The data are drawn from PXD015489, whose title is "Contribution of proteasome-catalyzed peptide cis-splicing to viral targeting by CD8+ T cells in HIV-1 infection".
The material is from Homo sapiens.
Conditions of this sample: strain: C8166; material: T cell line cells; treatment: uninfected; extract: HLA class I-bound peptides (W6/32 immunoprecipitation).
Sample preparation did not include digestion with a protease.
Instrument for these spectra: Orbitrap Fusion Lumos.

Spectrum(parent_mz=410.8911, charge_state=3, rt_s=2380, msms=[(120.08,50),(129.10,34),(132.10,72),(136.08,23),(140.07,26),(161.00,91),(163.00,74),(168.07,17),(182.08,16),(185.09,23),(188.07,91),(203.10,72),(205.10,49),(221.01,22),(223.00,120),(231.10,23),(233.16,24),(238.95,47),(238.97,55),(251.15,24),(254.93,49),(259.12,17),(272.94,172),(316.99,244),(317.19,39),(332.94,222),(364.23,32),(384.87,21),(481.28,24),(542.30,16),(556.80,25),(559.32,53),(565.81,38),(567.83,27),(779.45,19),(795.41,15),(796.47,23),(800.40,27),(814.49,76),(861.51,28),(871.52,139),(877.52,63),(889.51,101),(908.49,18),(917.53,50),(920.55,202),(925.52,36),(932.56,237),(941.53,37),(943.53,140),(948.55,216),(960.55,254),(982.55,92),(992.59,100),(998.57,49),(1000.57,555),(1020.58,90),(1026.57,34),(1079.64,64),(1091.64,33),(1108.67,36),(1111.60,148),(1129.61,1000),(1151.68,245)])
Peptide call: TEEQRRLLW
Estimated confidence: 99%
Other contenders: -
Modified residues: none
Molecular formula: C54H87N17O16
Monoisotopic mass: 1229.6517 Da
Mass error: -0.2 ppm
Intensity explained: 36%
Cleavages seen: 5 of 8
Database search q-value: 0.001
Order taken from the database: Q4-R6
Peak annotations:
1129.61 → y8
1000.57 → y7
1111.60 → y8-H2O
871.52 → y6
982.55 → y7-H2O
203.10 → a2
998.57 → a8
205.10 → y1
1026.57 → b8
800.40 → b6
231.10 → b2